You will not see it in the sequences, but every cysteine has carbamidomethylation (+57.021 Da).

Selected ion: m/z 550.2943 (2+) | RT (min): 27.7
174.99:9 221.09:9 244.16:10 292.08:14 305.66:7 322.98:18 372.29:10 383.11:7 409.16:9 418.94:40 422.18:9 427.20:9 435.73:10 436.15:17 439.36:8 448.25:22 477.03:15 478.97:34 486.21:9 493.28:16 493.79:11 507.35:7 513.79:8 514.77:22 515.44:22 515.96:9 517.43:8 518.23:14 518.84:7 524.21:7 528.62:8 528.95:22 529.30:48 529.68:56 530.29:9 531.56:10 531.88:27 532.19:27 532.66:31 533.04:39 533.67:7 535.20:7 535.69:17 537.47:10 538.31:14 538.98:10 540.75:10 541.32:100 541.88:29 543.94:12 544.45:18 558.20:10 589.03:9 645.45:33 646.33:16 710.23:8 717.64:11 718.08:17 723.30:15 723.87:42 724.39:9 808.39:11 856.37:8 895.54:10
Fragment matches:
244.16 y2
372.29 y3
558.20 y5
645.45 y6
808.39 y7
895.54 y8
448.25 y8²⁺
292.08 b3
856.37 b8
524.21 b5-H2O
710.23 b7-H2O
427.20 a4
541.32 precursor-H2O²⁺
646.33 y6 iso1
Suggested sequence: FGSYSSVKPK [0.99]
Modifications: none
Theoretical neutral mass: 1098.5710 Da
Matched intensity: 24%
Cleavages seen: 6 of 9
Neutral mass: 1098.574 Da
Residues whose order the peaks leave open: F1-G2, S6-V7, P9-K10

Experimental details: Species: Arabidopsis thaliana. Seedlings grown 12 days on Cu-sufficient or Cu-deficient plates; TST-AGO1 complexes purified on Strep-Tactin XT; short SDS-PAGE, in-gel trypsin digestion, C18 desalting; nanoLC C18 60 min gradient, Orbitrap Fusion positive DDA Top50 with CID ion-trap MS/MS. Protease used: trypsin. Recorded with CID fragmentation (instrument: Orbitrap Fusion). Fragment m/z values are accurate only to about 0.5.